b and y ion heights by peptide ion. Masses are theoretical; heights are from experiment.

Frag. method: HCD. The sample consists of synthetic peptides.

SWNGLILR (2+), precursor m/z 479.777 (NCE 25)
175.119 [4] <y1>
274.119 [46] <b2>
288.203 [5] <y2>
388.162 [2] <b3>
401.287 [10] <y3>
436.261 [2] <y7²⁺>
445.183 [2] <b4>
514.371 [4] <y4>
571.393 [27] <y5>
685.436 [100] <y6>

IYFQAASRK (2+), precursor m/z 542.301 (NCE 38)
147.113 [44] <y1>
277.155 [31] <b2>
390.246 [8] <y3>
404.227 [31] <y7²⁺>
461.283 [31] <y4>
532.320 [73] <y5>
660.379 [69] <y6>
807.447 [100] <y7>
970.510 [33] <y8>

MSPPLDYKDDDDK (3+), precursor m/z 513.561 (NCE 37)
147.113 [51] <y1>
219.080 [30] <b2>
262.140 [100] <y2>
368.161 [5] <y6²⁺>
377.167 [23] <y3>
449.693 [21] <y7²⁺>
492.194 [30] <y4>
507.207 [7] <y8²⁺>
563.749 [11] <y9²⁺>
607.221 [66] <y5>
612.275 [63] <y10²⁺>
660.801 [58] <y11²⁺>
735.316 [30] <y6>
898.379 [43] <y7>
1013.406 [51] <y8>
1126.490 [25] <y9>
1223.543 [51] <y10>

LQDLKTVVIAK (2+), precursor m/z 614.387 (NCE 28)
147.113 [38] <y1>
218.150 [61] <y2>
242.150 [49] <b2>
331.234 [22] <y3>
357.177 [55] <b3>
379.760 [2] <y7²⁺>
430.302 [12] <y4>
436.302 [7] <y8²⁺>
449.274 [5] <b8²⁺>
470.261 [11] <b4>
493.816 [30] <y9²⁺>
505.816 [2] <b9²⁺>
529.371 [7] <y5>
557.845 [47] <y10²⁺>
598.356 [4] <b5>
630.419 [41] <y6>
699.404 [8] <b6>
758.513 [40] <y7>
798.472 [15] <b7>
871.598 [31] <y8>
897.540 [41] <b8>
986.624 [100] <y9>
1010.624 [26] <b9>
1081.662 [14] <b10>
1114.683 [5] <y10>

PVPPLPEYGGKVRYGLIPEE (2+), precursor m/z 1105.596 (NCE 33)
197.128 [8] <b2>
277.103 [1] <y2>
294.181 [2] <b3>
374.156 [21] <y3>
487.240 [1] <y4>
504.318 [2] <b5>
853.941 [8] <y15²⁺>
910.483 [1] <y16²⁺>
959.009 [5] <y17²⁺>
976.510 [3] <y8>
1007.520 [100] <b10>
1075.578 [2] <y9>
1260.695 [1] <y11>
1317.716 [6] <y12>
1480.779 [5] <y13>
1609.822 [2] <y14>
1706.875 [19] <y15>
1819.959 [2] <y16>
1917.012 [4] <y17>

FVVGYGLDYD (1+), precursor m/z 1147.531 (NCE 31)
247.144 [100] <b2>
297.108 [46] <y2>
346.213 [18] <b3>
403.234 [48] <b4>
412.135 [17] <y3>
566.297 [10] <b5>
623.319 [18] <b6>
745.304 [15] <y6>
802.325 [9] <y7>
851.430 [11] <b8>
901.394 [15] <y8>

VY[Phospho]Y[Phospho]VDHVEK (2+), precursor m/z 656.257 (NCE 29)
147.113 [55] <y1>
276.155 [22] <y2>
343.105 [72] <b2>
512.283 [25] <y4>
583.204 [16] <b8²⁺>
586.135 [23] <b3>
606.722 [100] <y8²⁺>
726.378 [20] <y6>
937.289 [28] <b6>
969.408 [71] <y7>

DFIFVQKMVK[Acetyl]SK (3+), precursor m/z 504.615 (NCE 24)
234.145 [2] <y2>
263.103 [18] <b2>
376.187 [3] <b3>
404.250 [2] <y3>
445.760 [3] <y7²⁺>
495.294 [12] <y8²⁺>
503.319 [3] <y4>
568.828 [63] <y9²⁺>
625.370 [100] <y10²⁺>
634.359 [4] <y5>
698.905 [2] <y11²⁺>
762.454 [3] <y6>
890.513 [3] <y7>
989.581 [1] <y8>

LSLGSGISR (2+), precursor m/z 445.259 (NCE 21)
175.119 [2] <y1>
201.123 [78] <b2>
262.151 [7] <y2>
314.207 [6] <b3>
345.201 [37] <y7²⁺>
371.229 [5] <b4>
375.235 [3] <y3>
388.717 [9] <y8²⁺>
432.257 [17] <y4>
458.261 [3] <b5>
519.289 [22] <y5>
576.310 [100] <y6>
628.366 [1] <b7>
689.394 [100] <y7>
776.426 [44] <y8>

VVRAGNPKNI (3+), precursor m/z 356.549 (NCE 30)
132.102 [18] <y1>
178.126 [6] <b3²⁺>
199.144 [13] <b2>
236.150 [30] <y4²⁺>
246.145 [28] <y2>
347.703 [9] <b7²⁺>
355.245 [11] <b3>
374.240 [12] <y3>
426.282 [13] <b4>
435.251 [9] <y8²⁺>
468.772 [45] <b9²⁺>
471.293 [37] <y4>
483.304 [51] <b5>
484.785 [30] <y9²⁺>
597.347 [100] <b6>
694.399 [9] <b7>
822.494 [7] <b8>

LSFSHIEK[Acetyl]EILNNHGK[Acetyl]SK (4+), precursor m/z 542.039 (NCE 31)
147.113 [9] <y1>
201.123 [16] <b2>
234.145 [3] <y2>
299.669 [3] <y5²⁺>
413.712 [9] <y7²⁺>
461.272 [18] <y4>
470.254 [15] <y8²⁺>
526.796 [13] <y9²⁺>
572.283 [10] <b5>
577.644 [34] <y14³⁺>
591.317 [8] <y10²⁺>
598.331 [12] <y5>
606.655 [23] <y15³⁺>
655.678 [49] <y16³⁺>
676.370 [9] <y11²⁺>
684.688 [100] <y17³⁺>
685.367 [26] <b6>
712.374 [11] <y6>
740.891 [15] <y12²⁺>
797.433 [19] <y13²⁺>
826.417 [25] <y7>
865.963 [4] <y14²⁺>
909.479 [11] <y15²⁺>
939.501 [20] <y8>
1052.585 [3] <y9>
1113.557 [9] <b9>

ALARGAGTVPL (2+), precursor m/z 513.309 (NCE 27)
229.155 [100] <y2>
328.223 [1] <y3>
698.394 [6] <b8>
797.463 [76] <b9>

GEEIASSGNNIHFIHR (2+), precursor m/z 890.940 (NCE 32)
175.119 [45] <y1>
187.071 [79] <b2>
312.178 [42] <y2>
316.114 [100] <b3>
425.262 [31] <y3>
429.198 [14] <b4>
500.235 [8] <b5>
572.330 [50] <y4>
587.267 [3] <b6>
597.810 [8] <y10²⁺>
641.326 [15] <y11²⁺>
676.845 [16] <y12²⁺>
709.389 [68] <y5>
733.387 [10] <y13²⁺>
797.908 [5] <y14²⁺>
822.473 [16] <y6>
936.516 [13] <y7>
1050.559 [10] <y8>
1072.491 [4] <b11>
1107.581 [38] <y9>
1194.613 [42] <y10>
1209.549 [8] <b12>
1281.645 [67] <y11>
1352.682 [68] <y12>
1356.618 [9] <b13>
1465.766 [7] <y13>
1469.702 [5] <b14>
1606.761 [3] <b15>

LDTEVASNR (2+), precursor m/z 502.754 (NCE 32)
175.119 [50] <y1>
229.118 [43] <b2>
289.162 [3] <y2>
330.166 [18] <b3>
376.194 [23] <y3>
388.698 [3] <y7²⁺>
447.231 [95] <y4>
459.209 [8] <b4>
546.299 [100] <y5>
629.314 [3] <b6>
675.342 [39] <y6>
776.390 [62] <y7>
891.417 [28] <y8>